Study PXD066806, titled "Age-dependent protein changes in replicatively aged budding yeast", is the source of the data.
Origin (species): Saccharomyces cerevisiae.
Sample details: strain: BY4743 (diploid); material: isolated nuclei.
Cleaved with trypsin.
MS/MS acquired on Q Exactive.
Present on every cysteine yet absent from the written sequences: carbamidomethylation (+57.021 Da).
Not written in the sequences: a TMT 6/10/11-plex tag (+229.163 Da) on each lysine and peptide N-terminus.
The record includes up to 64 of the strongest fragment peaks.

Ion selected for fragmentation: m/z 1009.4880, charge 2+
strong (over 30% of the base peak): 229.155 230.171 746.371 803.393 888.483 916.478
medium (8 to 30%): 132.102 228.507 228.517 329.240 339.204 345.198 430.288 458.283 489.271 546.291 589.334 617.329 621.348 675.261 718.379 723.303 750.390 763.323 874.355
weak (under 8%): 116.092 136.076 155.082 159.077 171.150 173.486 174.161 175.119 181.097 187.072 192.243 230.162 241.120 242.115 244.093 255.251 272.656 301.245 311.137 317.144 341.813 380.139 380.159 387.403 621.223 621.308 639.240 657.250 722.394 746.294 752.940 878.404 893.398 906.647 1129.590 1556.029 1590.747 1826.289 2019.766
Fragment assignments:
132.102 → y(1) +L
229.155 → y(2) +P
329.240 → b(1) +V
489.271 → b(2) +C
546.291 → b(3) +G
617.329 → b(4) +A
746.371 → b(5) +E
803.393 → b(6) +G
916.478 → b(7) +L
339.204 → y(3)-18
301.245 → a(1)
589.334 → a(4)
718.379 → a(5)
888.483 → a(7)
155.082 → int. PG
159.077 → int. EG-28
187.072 → int. EG
242.115 → int. PGS
244.093 → int. GDA
230.171 → whole tag
Possible peptides:
#1 VCGAEGLPGSSSSGDAQPL (prob. 99%)
Molecular formula: C80[13C]4H137N22[15N]O32S
Error: -0.5 ppm
Share of listed intensity explained: 62%
Species: Saccharomyces cerevisiae
Neutral mass: 2016.961 Da
Specificity: one end was not made by the enzyme